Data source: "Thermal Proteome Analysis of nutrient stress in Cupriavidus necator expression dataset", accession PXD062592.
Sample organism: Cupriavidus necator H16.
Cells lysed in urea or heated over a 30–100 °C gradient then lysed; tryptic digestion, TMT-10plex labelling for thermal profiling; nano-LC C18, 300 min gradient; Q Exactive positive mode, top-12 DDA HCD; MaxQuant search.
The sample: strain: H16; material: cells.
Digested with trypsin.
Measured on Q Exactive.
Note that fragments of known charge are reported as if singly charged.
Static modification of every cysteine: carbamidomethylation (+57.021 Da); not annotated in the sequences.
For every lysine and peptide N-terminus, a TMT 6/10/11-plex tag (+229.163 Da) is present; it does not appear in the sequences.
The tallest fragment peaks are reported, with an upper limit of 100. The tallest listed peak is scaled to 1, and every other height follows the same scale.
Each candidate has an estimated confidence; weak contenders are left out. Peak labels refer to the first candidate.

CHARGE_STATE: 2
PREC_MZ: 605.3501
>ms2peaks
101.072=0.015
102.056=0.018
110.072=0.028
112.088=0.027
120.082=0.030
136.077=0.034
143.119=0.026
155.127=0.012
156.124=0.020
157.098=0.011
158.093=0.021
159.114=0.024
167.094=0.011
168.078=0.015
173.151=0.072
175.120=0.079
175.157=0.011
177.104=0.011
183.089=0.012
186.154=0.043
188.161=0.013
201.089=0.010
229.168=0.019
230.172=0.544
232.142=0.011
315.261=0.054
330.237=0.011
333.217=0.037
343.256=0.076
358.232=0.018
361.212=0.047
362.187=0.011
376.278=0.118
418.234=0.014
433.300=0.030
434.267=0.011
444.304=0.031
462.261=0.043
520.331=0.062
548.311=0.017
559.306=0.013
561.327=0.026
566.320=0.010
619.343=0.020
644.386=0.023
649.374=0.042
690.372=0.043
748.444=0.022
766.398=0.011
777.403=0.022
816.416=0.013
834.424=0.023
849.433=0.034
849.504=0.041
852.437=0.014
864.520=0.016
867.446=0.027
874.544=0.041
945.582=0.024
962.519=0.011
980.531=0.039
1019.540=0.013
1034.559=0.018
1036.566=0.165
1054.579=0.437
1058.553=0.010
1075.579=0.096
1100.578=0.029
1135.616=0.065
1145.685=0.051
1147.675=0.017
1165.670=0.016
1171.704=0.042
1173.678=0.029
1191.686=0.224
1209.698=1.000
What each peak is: 376.278: y1, 433.300: y2, 520.331: y3, 649.374: y4, 748.444: y5, 361.212: b1, 462.261: b2, 561.327: b3, 690.372: b4, 777.403: b5, 834.424: b6, 816.416: b6-H2O, 333.217: a1, 434.267: a2, 1209.698: precursor, 230.172: tag ion
Putative IDs:
1. MTVQ[+0.9840]SGK | 90%
Modifications: deamidation on Q4 | Calculated monoisotopic mass: 1208.6841 Da | Matched intensity: 47% | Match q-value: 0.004 | Protein match: Beta sliding clamp (dnaN, Q0KFR7) | Organism: Cupriavidus necator | Measured neutral mass: 1208.686 Da